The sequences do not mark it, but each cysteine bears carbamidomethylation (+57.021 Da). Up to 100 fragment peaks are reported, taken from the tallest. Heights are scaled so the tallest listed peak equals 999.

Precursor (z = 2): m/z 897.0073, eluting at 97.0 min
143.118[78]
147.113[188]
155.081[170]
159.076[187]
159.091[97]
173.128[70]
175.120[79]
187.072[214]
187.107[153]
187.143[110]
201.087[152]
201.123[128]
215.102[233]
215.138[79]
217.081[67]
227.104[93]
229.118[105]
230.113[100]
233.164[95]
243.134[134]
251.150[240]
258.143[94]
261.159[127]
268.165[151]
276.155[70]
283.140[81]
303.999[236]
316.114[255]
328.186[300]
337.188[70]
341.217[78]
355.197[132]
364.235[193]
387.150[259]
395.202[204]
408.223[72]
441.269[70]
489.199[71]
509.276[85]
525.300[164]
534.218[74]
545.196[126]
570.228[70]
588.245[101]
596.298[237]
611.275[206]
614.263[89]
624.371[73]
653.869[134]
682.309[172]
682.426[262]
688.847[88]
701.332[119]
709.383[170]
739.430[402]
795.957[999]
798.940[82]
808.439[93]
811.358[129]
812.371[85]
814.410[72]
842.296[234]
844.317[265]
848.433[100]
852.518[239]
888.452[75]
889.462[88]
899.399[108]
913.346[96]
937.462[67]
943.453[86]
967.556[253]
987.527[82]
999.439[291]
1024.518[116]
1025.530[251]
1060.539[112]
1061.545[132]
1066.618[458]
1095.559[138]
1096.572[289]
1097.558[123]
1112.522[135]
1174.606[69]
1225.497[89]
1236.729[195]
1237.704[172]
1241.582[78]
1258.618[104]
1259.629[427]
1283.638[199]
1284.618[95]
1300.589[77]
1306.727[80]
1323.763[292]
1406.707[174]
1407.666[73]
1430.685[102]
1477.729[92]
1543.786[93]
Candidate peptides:
#1 TTPGLSGIVDLGPPLVEK	almost certain
Mods: none | Precursor mass error: +1.0 ppm | Precursor neutral mass: 1792.000 Da | Order taken from the database: P3-L5, G7-I8, P13-V16
Matched peaks: y1 at 147.113; y2-18 at 258.143; internal PGL at 268.165; y2 at 276.155; internal IVD at 328.186; internal PGLS at 355.197; internal IVDL at 441.269; y10-17^2+ at 525.300; b7-18 at 596.298; y13-17^2+ at 653.869; y6 at 682.426; b8-18 at 709.383; y7 at 739.430; y16^2+ at 795.957; y8 at 852.518; y9 at 967.556; y10 at 1066.618; y12 at 1236.729; y13-17 at 1306.727; y13 at 1323.763
Looks chimeric with: DAEAFYASEVLSTNFK, 2+, precursor 896.43. Ions: b2 at 187.072; b3 at 316.114; b4 at 387.150; y3 at 408.223; y4 at 509.276; b5 at 534.218

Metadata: This one is from Bos taurus. Conditions of this sample: material: testes parenchyma. Digested with trypsin. MS instrument: Q Exactive | fragmentation: HCD.